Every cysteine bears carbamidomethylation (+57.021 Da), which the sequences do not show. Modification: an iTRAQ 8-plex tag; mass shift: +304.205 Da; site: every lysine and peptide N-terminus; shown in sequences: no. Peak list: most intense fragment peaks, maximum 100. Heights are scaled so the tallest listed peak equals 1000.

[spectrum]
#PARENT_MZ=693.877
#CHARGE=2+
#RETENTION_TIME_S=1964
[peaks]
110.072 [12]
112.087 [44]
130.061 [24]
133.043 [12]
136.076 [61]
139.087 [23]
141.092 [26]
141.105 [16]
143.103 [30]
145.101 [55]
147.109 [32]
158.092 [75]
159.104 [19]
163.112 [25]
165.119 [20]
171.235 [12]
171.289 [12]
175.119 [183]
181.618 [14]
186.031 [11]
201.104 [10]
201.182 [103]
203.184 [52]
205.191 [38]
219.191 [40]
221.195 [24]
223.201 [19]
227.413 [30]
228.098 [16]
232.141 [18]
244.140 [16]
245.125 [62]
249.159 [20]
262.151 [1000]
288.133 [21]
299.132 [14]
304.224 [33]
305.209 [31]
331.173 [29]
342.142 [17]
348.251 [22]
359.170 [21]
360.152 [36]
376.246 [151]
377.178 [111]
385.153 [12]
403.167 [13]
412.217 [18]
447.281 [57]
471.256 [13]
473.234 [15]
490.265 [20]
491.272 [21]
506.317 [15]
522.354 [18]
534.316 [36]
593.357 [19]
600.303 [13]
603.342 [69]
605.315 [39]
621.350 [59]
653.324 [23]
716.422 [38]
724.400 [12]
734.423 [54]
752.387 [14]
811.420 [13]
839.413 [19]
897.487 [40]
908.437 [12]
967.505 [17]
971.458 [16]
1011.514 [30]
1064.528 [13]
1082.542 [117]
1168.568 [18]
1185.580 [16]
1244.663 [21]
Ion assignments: 175.12: y1 +R | 262.15: y2 +S | 377.18: y3 +N[Deamidated] | 490.27: y4 +I | 653.32: y5 +Y | 1011.51: y9 | 376.25: b1 +A | 447.28: b2 +A | 534.32: b3 +S | 621.35: b4 +S | 734.42: b5 +I | 897.49: b6 +Y | 158.09: y1-NH3 | 244.14: y2-H2O | 245.13: y2-NH3 | 359.17: y3-H2O | 360.15: y3-NH3 | 473.23: y4-NH3 | 603.34: b4-H2O | 716.42: b5-H2O | 348.25: a1 | 506.32: a3 | 593.36: a4 | 112.09: immonium R-NH3 | 136.08: immonium Y
Plausible peptides:
1) AASSIYIN[Deamidated]SR (99%)
PTMs: deamidation on N8 | Formula: C53[13C]7H99N16[15N]O20 | Calculated mass: 1385.7457 Da | Explained intensity: 64% | Backbone bonds with an ion: 9 of 9 | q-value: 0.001 | Observed mass: 1385.739 Da | Order not fixed by the main ion series: none

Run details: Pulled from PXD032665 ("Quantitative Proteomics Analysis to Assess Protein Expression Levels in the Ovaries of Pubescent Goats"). Sample species: Capra hircus. Experimental condition: strain: Anhui white goat; material: ovary; itraq mix: prepubertal and pubertal ovaries. The sample was digested using trypsin. Acquisition instrument: Q Exactive HF.